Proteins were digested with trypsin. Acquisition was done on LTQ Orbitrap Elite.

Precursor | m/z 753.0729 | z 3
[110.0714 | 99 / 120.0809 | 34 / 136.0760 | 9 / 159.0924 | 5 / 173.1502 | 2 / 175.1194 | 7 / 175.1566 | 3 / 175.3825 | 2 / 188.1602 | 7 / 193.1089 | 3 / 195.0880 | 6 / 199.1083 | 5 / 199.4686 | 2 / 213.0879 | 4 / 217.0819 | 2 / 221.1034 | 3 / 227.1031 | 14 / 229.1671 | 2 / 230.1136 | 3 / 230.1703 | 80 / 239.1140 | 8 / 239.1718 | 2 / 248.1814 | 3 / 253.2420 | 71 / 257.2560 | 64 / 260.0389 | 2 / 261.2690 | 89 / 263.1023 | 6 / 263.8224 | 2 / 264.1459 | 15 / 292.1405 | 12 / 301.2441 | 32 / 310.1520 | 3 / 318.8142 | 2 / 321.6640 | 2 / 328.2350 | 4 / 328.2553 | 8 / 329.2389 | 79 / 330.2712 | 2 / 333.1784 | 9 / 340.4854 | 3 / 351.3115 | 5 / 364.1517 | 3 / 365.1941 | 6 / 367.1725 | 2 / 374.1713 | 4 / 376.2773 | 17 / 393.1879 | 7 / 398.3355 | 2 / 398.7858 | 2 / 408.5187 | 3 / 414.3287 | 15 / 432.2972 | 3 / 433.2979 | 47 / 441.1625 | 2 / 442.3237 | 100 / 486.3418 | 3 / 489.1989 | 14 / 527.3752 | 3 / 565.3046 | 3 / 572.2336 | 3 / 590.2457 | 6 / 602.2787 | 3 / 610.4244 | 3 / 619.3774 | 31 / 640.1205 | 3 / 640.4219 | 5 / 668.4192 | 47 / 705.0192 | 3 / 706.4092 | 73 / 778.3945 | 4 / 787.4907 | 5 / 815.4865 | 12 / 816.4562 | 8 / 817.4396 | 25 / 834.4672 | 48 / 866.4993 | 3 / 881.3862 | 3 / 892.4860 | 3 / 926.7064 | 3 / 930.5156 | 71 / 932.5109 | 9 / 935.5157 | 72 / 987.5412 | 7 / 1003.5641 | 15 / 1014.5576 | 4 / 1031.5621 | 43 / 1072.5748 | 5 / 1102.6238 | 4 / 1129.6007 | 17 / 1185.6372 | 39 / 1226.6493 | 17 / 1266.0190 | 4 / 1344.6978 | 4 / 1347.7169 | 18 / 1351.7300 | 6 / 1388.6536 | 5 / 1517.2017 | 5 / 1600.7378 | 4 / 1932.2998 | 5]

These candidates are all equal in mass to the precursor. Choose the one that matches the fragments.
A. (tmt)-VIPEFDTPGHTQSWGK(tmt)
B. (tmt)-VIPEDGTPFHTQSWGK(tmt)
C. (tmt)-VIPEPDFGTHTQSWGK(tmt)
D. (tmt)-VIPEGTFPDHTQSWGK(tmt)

(tmt)-VIPEFDTPGHTQSWGK(tmt), listed as A. Matched b and y ions by option: 17 for A, 11 for B, 11 for C and 11 for D.

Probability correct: 0.99
Fragment annotation: immonium H (110.07), immonium F (120.08), immonium W (159.09), internal-GH (195.09), internal-TP (199.11), internal-DT (217.08), internal-HT-H2O (221.10), internal-PE (227.10), internal-TQ (230.11), whole tag (230.17), internal-HT (239.11), internal-FD (263.10), internal-PGH (292.14), a1 (301.24), b1 (329.24), internal-FDT (364.15), internal-HTQ (367.17), internal-PEF (374.17), y1 (376.28), internal-TPGH (393.19), a2 (414.33), y2 (433.30), b2 (442.32), internal-PEFD (489.20), y8 2+ (565.30), internal-PEFDT (590.25), y3 (619.38), a4 (640.42), b4 (668.42), y4 (706.41), a5 (787.49), b5 (815.49), y5-H2O (816.46), y5-NH3 (817.44), y5 (834.47), b6 (930.52), y6 (935.52), a7 (1003.56), b7 (1031.56), y7 (1072.57), y8 (1129.60), b9 (1185.64), y9 (1226.65)